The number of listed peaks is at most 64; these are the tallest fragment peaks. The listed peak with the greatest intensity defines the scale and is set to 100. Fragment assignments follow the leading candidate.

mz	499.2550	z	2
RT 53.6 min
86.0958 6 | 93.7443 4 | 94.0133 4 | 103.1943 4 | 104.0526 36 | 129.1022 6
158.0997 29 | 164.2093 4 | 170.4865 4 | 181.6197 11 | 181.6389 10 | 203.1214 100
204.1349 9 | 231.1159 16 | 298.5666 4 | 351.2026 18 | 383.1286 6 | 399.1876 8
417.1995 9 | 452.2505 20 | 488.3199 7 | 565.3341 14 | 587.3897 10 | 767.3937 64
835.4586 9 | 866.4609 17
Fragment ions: y2 +GK at 204.1349, y3 +F at 351.2026, y4 +T at 452.2505, y5 +I at 565.3341, y7 +SD at 767.3937, y8 +V at 866.4609, b2 +MV at 231.1159, y1-H2O at 129.1022, a2 at 203.1214, internal-SDIT at 417.1995, imm(L/I) at 86.0958, imm(M) at 104.0526
Best candidate: MVSDITFGK [very high]
Mods: none
Chemical formula: C44H72N10O14S
Theoretical neutral mass: 996.4950 Da
Backbone bonds with an ion: 6 of 8
Precursor neutral mass: 996.495 Da
Order not shown by the fragments: S3-D4, G8-K9

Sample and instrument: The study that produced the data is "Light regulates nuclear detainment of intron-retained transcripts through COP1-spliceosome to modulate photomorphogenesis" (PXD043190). The biological material was derived from Arabidopsis thaliana. Sample conditions: genotype: DCS3 overexpression (HA tag); treatment: immunoprecipitation bait DCS3 (HA tag). The digesting enzyme was trypsin. Recorded with HCD fragmentation (instrument: Orbitrap Fusion).